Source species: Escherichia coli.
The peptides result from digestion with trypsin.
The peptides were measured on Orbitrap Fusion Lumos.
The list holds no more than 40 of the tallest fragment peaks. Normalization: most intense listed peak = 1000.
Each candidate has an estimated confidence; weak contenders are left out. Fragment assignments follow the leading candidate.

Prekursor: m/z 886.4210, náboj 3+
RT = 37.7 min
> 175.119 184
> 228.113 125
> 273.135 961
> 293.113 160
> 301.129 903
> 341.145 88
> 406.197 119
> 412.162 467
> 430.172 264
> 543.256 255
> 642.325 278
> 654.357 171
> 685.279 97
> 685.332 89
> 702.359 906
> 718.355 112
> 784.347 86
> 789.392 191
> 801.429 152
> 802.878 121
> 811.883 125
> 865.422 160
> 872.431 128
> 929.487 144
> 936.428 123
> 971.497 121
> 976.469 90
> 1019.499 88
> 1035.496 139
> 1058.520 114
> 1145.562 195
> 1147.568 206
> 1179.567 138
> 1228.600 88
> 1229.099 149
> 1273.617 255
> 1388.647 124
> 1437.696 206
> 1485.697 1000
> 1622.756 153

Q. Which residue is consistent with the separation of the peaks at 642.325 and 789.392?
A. That is a gap of 147.067, so it matches phenylalanine (F) (residue mass 147.068).

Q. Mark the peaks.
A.
175.119: y1
273.135: a2
293.113: internal YE
301.129: b2
341.145: internal PDQ
406.197: internal YEI
412.162: b3-H2O
430.172: b3
543.256: b4
642.325: b5
685.279: internal PDQSEQ
685.332: y6-NH3
702.359: y6
789.392: b6
801.429: y7
802.878: y14-H2O++
811.883: y14++
872.431: b7-CH4SO
929.487: y8
936.428: b7
971.497: b8-CH4SO
1035.496: b8
1058.520: y9
1145.562: y10
1273.617: y11
1388.647: y12
1485.697: y13
1622.756: y14

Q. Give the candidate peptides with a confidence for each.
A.
- HYEIVFM(ox)VHPDQSEQVPGMIER 0.99

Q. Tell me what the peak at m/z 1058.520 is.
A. The peak at m/z 1058.520 comes from y9, that is, the last 9 residues (EQVPGMIER), charge 1+.

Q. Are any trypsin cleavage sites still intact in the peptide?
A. Missed cleavages: none.

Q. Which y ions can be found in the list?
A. y1, y6, y7, y8, y9, y10, y11, y12, y13 and y14.